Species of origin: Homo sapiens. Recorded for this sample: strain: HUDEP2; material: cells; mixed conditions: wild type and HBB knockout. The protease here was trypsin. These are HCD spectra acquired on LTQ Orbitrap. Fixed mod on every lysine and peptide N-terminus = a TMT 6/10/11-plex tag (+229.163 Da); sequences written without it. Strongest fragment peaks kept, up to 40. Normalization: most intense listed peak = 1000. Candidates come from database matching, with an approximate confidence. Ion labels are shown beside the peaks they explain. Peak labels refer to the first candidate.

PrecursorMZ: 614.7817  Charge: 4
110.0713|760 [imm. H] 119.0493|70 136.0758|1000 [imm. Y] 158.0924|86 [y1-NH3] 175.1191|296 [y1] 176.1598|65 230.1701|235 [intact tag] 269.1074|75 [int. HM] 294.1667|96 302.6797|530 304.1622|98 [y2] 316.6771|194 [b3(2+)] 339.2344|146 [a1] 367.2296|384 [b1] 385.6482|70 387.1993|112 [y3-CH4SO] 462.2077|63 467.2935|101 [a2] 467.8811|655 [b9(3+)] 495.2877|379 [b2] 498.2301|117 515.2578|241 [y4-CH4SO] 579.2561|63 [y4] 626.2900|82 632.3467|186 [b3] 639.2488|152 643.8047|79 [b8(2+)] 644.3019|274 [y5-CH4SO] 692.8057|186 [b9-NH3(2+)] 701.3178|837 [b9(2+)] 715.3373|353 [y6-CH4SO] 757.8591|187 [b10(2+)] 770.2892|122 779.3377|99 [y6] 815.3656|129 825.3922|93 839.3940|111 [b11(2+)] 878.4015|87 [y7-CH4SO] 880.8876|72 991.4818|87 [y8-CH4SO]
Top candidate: HQHMHDRDDLYAEQM(ox)ER
Assignment confidence: very high
PTMs: oxidation on M15
Elemental formula: C98[13C]4H155N32[15N]O34S2
Monoisotopic mass: 2455.0960 Da
Error: +0.7 ppm
Cleavages seen: 10 of 16
Source protein: FACT complex subunit SPT16 (SUPT16H, Q9Y5B9)
Location: 754-770
Taxon: Homo sapiens
Observed mass: 2455.098 Da
Stretches of unproven order: M4-D8, A12-E13, Q14-M15